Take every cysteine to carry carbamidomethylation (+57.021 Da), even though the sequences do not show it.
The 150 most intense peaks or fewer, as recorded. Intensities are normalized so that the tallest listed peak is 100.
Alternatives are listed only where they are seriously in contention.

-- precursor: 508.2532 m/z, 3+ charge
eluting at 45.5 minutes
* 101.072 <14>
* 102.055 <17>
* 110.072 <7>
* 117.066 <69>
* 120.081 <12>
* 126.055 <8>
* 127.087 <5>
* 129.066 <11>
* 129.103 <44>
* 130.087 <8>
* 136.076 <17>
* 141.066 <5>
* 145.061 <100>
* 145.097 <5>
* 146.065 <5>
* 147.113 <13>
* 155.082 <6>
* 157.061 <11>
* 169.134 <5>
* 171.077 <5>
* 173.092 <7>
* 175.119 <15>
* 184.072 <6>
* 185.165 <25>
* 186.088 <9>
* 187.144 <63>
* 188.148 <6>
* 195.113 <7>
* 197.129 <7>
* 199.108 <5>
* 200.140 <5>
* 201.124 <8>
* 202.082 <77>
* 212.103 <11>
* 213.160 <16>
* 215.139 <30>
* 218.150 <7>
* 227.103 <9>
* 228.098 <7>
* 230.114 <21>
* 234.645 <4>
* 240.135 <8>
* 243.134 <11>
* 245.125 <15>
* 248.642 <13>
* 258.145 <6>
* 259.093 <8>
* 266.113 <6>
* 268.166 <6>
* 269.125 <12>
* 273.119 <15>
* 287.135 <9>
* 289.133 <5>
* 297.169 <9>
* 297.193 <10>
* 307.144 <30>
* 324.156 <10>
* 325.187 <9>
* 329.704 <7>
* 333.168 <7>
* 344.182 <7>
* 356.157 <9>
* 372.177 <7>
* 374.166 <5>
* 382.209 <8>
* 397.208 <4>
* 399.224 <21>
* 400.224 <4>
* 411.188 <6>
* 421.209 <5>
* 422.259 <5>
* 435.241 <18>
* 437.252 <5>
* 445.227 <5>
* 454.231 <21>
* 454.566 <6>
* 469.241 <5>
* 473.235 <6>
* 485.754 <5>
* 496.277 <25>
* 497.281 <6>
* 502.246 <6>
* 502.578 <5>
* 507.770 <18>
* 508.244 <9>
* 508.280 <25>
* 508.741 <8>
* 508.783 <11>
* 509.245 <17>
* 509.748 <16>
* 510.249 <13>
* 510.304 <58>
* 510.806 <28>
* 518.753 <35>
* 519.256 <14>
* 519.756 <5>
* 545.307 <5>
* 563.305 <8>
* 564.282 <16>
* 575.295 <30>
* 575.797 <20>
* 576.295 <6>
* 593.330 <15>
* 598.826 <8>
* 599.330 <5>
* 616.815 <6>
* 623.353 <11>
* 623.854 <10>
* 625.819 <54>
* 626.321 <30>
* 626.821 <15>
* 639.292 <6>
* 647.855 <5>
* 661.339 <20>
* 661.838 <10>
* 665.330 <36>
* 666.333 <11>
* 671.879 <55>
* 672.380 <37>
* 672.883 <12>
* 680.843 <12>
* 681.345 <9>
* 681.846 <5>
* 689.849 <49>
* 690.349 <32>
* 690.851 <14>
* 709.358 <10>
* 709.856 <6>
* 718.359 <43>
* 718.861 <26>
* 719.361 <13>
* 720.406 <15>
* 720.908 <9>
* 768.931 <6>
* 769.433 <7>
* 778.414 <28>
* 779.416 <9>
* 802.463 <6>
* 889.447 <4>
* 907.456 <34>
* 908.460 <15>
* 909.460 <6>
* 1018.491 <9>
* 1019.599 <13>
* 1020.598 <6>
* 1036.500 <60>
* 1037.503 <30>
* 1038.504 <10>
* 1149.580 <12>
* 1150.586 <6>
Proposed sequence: SGGATIEELTEKCK
How sure: very high
Modifications: only the fixed ones
Molecular formula: C62H107N17O25S
Precursor mass error: +2.2 ppm
Matched intensity: 65%
Protein match: Protein SON (SON, P18583)
Protein positions: 2097-2110
Assigned peaks: 145.061 b2, 202.082 b3, 117.066 a2, 187.144 internal-TI-28, 1036.500 y8, 625.819 y10^2, 689.849 y12^2, 129.103 y1-18, 718.359 y13^2, 665.330 y5, 518.753 y8^2, 907.456 y7, 690.349 y12^2 M+1, 626.321 y10^2 M+1, 215.139 internal-TI, 307.144 y2, 1037.503 y8 M+1, 575.295 y9^2, 778.414 y6, 718.861 y13^2 M+1, 230.114 internal-GAT, 454.231 y7^2, 661.339 y11^2, 575.797 y9^2 M+1, 435.241 y3, 102.055 imm. E, 564.282 y4, 245.125 a4, 626.821 y10^2 M+2, 273.119 b4, 908.460 y7 M+1, 690.851 y12^2 M+2, 519.256 y8^2 M+1, 101.072 internal-GA-28, 147.113 y1, 719.361 y13^2 M+2, 1149.580 y9, 680.843 y12-18^2, 212.103 internal-GAT-18, 243.134 internal-IE, 666.333 y5 M+1, 129.066 internal-GA, 1038.504 y8 M+2, 709.358 y13-18^2, 661.838 y11^2 M+1, 681.345 y12-18^2 M+1, 356.157 b5-18, 1018.491 y8-18, 287.135 internal-GGAT, 186.088 internal-GGA, 779.416 y6 M+1, 130.087 y1-17, 259.093 internal-EE, 240.135 internal-EK-18, 333.168 y5^2, 197.129 internal-TI-18, 372.177 internal-IEE, 173.092 internal-AT, 344.182 internal-TIE, 258.145 internal-EK, 502.246 parent-18^3, 1150.586 y9 M+1, 616.815 y10-18^2, 155.082 internal-AT-18, 709.856 y13-18^2 M+1, 184.072 b3-18, 188.148 internal-TI-28 M+1, 909.460 y7 M+2, 576.295 y9^2 M+2, 289.133 y2-18, 469.241 b6-18, 519.756 y8^2 M+2, 445.227 y7-18^2, 146.065 b2 M+1, 502.578 parent-18^3 M+1, 681.846 y12-18^2 M+2, 374.166 b5, 145.097 internal-AT-28, 889.447 y7-18
Likely also present: LVEGPPPPPEPPKTAVAHAK (4+, m/z 508.79): 213.160 b2, 218.150 y2, 399.224 b4, 496.277 b5, 593.330 b6, 1019.599 y10

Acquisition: The sample material stems from Homo sapiens. K562 nuclei, UV-crosslinked (0.4 J/cm2) or not; serial poly(A) capture, RNase digestion; trypsin; direct injection or SAX pH fractions (or SCX for nuclear/cytoplasmic proteomes); nanoLC C18 180 min, Q Exactive Plus, DDA top12. Conditions of this sample: strain: K562; material: nuclear fraction; extract: total protein; method: nanoLC-MS/MS Q Exactive Plus, data-dependent. Enzyme: trypsin. Fragmentation: HCD.